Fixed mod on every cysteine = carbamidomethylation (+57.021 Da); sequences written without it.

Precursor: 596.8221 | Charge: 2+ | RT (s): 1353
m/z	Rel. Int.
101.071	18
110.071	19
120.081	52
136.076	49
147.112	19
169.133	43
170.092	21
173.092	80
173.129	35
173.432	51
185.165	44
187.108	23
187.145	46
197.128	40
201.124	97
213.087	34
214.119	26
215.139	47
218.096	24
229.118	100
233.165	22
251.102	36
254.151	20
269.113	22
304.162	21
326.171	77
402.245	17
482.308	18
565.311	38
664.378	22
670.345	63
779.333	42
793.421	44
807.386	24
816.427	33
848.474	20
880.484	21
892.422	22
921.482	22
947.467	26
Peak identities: {"y4": 402.245, "y5 +Y": 565.311, "y6 +V": 664.378, "y7 +E": 793.421, "y8 +Q": 921.482, "b3-H2O": 254.151, "immonium Q": 101.071, "immonium Y": 136.076}
Best match: TGLQEVYGIGR
Match confidence: 90%
Mods: none; Elemental formula: C52H85N15O17; Calculated monoisotopic mass: 1191.6248 Da; Mass error: +4.1 ppm; Cleavages seen: 5 of 10; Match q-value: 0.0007; Source protein: Small ribosomal subunit protein uS13m (RPS13, Q9CA19); Residues: 47-57; Observed mass: 1191.630 Da

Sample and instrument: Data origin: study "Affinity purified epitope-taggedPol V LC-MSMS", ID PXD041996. Sample source (organism): Arabidopsis thaliana. RNA polymerase V was affinity purified from an Arabidopsis thaliana T87 cell line stably expressing FLAG-tagged NRPE1 and analysed by LC-MS/MS to confirm its subunit composition, supporting a cryo-EM structure of the Pol V elongation complex bound to KTF1. A single run was acquired. Sample conditions: strain: T87 cell line; material: cultured cells; genotype: stably expressing 3xFLAG-10xHis-NRPE1 and GFP; extract: anti-FLAG affinity purified Pol V complex; medium: JPL3 medium. Protease for the digest: trypsin. Setup: Q Exactive, HCD.